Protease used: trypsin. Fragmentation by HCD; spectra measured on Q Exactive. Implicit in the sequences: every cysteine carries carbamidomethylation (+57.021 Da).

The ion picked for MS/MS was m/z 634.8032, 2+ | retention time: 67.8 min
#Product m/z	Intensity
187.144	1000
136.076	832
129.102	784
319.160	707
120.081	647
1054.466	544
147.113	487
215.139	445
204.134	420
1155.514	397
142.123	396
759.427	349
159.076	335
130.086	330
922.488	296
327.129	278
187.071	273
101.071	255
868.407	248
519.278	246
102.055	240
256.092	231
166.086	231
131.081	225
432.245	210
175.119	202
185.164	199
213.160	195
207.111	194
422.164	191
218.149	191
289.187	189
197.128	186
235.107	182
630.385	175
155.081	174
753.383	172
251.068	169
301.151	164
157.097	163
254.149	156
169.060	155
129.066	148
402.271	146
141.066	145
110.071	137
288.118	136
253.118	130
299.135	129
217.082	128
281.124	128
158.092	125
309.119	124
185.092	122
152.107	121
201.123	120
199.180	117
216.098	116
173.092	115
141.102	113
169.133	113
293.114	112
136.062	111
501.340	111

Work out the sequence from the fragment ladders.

The neutral mass calculated from the precursor m/z 634.8032 and charge 2+ is 1267.592 Da.

In the y series, reading runs from the C-terminus and begins at water plus a proton (19.018):
y1 147.113: +128.095 = K
y2 204.134: +57.021 = G
y3 319.160: +115.026 = maybe D
y4 432.245: +113.085 = L/I
y5 519.278: +87.033 = S
y7 753.383: +234.105 = a gap consistent with A + Y, or F + S, or H + P
y8 868.407: +115.024 = D
y10 1054.466: +186.059 = a gap consistent with A + D, or E + G
y11 1155.514: +101.048 = T
Last y ion to whole peptide (MH+): 113.09 = L/I

Sequence with mass gaps: LT<gap 186.059>D<gap 234.105>SL<gap 115.026>GK. L = Leu or Ile.

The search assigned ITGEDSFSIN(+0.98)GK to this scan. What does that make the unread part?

186.059 Da is GE, whose residues add up to 186.064.
234.105 Da is SF, whose residues add up to 234.100.
115.026 Da is N(+0.98), whose residues add up to 115.027.
Its calculated mass is 1267.593 Da, and the precursor gives 1267.592.

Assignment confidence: firm
Assignments: 147.113 y1 | 204.134 y2 | 319.160 y3 | 432.245 y4 | 519.278 y5 | 753.383 y7 | 868.407 y8 | 1054.466 y10 | 1155.514 y11 | 215.139 b2 | 129.102 y1-H2O | 130.086 y1-NH3 | 301.151 y3-H2O | 197.128 b2-H2O | 254.149 b3-H2O | 187.144 a2 | 288.118 internal TGE | 102.055 E immonium | 120.081 F immonium